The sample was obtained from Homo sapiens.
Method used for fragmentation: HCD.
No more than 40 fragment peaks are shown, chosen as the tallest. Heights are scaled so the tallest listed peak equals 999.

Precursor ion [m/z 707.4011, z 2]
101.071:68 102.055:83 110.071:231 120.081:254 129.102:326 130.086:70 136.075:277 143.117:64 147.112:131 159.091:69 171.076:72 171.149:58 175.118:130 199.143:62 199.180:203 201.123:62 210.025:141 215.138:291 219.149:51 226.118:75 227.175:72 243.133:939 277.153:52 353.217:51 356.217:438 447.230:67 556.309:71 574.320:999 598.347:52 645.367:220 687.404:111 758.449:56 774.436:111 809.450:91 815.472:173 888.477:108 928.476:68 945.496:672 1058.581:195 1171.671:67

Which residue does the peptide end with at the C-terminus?
K, that is, lysine.

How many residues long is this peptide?
14 amino acid residues.

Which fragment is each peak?
mz,ion
102.055,Imm-E
129.102,y1-H2O
130.086,y1-NH3
147.112,y1
199.180,int LI-CO
201.123,y2-NH3
215.138,a2
227.175,int LI
243.133,b2
356.217,b3
556.309,y6-H2O
574.320,y6
687.404,y7
774.436,y8
888.477,y9
928.476,y10-NH3
945.496,y10
1058.581,y11
1171.671,y12

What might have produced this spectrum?
1. LELIGNSLPGTTAK - 99%

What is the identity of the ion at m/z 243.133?
m/z 243.133 is identified as b2, representing the first 2 residues (LE), charge 1+.

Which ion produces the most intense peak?
For m/z 574.320, the assignment is y6: the last 6 residues (PGTTAK), charge 1+.

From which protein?
Protein Niban 2 (NIBAN2, Q96TA1), residues 132 to 145.